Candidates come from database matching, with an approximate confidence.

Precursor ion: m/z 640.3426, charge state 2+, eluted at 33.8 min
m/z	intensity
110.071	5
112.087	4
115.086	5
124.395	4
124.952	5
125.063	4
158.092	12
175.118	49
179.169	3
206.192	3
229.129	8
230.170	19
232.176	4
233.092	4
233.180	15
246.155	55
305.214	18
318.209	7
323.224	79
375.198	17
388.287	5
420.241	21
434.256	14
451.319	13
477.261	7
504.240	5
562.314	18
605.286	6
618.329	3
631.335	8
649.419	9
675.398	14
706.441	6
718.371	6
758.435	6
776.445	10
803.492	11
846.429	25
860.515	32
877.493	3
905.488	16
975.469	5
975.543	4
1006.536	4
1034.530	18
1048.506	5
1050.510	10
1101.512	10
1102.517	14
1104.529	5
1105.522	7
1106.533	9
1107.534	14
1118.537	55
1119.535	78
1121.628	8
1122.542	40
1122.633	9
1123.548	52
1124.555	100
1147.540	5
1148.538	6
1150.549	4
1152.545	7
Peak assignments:
- R-NH3 immonium, 112.087
- y1-NH3, 158.092
- y1, 175.118
- y2-NH3, 229.129
- y2, 246.155
- cleaved tag, 305.214
- y3, 375.198
- b1, 434.256
- y4, 504.240
- b2, 562.314
- y5, 605.286
- prec-H2O(2+), 631.335
- b3, 675.398
- y6, 718.371
- b4-H2O, 758.435
- b4, 776.445
- y7, 846.429
- a5, 877.493
- b5, 905.488
- a6, 1006.536
- b6, 1034.530
Putative IDs: {"(tmtpro)-EQLTEEAR": "very high, 99%"}
Mods: a TMTpro tag on the N-terminus; Formula: C47[13C]7H91N13[15N]2O20; Calculated mass: 1278.6740 Da; Precursor mass error: -2.6 ppm; Cleavages seen: 7 of 7; Protein: DnaJ homolog subfamily B member 11 (DNAJB11, Q9UBS4); Neutral mass: 1278.671 Da

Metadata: The sample material stems from Homo sapiens. Protein cleavage by trypsin. Precursors were fragmented using HCD; instrument: Orbitrap Exploris 480.